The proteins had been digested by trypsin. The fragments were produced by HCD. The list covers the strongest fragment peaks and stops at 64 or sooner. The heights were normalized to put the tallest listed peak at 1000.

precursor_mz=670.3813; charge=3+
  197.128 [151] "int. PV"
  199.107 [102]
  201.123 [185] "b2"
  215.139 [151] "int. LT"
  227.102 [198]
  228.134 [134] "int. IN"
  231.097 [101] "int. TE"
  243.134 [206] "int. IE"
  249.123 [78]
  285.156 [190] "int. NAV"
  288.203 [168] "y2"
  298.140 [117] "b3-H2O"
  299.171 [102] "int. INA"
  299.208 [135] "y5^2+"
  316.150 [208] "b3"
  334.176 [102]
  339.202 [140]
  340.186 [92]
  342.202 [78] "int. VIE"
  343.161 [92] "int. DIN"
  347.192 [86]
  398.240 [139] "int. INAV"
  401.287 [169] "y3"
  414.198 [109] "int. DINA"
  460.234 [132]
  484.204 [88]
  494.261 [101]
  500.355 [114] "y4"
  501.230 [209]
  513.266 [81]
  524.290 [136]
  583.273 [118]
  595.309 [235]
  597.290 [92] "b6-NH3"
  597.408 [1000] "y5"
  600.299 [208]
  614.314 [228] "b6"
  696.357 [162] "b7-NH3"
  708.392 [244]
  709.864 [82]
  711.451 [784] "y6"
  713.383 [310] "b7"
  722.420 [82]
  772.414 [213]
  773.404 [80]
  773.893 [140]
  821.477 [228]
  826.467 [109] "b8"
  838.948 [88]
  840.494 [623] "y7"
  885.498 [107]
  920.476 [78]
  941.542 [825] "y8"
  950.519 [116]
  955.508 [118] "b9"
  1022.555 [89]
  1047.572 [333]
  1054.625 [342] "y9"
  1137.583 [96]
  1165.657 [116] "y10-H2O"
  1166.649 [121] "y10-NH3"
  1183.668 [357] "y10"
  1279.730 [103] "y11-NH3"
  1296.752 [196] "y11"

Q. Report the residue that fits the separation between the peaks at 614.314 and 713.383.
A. The interval measures 99.069 and matches valine (V), residue mass 99.068.

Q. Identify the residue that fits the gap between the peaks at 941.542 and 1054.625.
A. The residue matching the gap of 113.083 is leucine or isoleucine (L/I), residue mass 113.084.

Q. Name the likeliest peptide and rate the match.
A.
1) ISDINAVIELTENPVIIR (confidence 99%)

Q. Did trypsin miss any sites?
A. None were missed.